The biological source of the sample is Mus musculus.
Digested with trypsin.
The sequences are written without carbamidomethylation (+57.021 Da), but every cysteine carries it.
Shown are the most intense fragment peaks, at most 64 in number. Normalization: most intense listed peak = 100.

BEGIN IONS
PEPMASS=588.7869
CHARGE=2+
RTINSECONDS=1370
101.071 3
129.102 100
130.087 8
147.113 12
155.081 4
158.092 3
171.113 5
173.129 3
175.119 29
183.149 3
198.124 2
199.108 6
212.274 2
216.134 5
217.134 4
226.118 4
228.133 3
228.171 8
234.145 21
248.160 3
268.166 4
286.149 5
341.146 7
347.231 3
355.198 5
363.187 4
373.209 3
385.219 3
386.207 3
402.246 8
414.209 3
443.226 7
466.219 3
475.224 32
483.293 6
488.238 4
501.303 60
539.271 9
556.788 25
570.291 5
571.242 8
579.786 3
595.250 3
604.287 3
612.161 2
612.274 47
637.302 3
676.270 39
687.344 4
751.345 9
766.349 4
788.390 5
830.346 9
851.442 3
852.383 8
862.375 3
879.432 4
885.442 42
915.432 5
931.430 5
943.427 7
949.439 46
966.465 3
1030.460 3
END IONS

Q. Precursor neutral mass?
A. The neutral mass is 1175.559 Da, from (m/z − 1.00728) × 2.

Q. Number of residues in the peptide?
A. Residue count: 10.

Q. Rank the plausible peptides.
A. RQEM[+15.9949]DPGLSK (99%)

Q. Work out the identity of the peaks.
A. 101.07 imm(Q) | 129.10 y1-H2O | 130.09 y1-NH3 | 147.11 y1 | 216.13 y2-H2O | 234.15 y2 | 268.17 PGL internal | 347.23 y3 | 355.20 PGLS internal | 414.21 b3 | 483.29 y5-H2O | 501.30 y5 | 556.79 precursor-CH4SO(2+) | 579.79 precursor-H2O(2+) | 612.27 b5-CH4SO | 676.27 b5 | 766.35 b7-CH4SO | 830.35 b7 | 879.43 b8-CH4SO | 915.43 a8 | 943.43 b8 | 966.47 b9-CH4SO | 1030.46 b9

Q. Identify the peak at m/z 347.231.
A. For m/z 347.231, the assignment is y3: the last 3 residues (LSK), charge 1+.

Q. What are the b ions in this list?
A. b3, b5, b7, b8 and b9.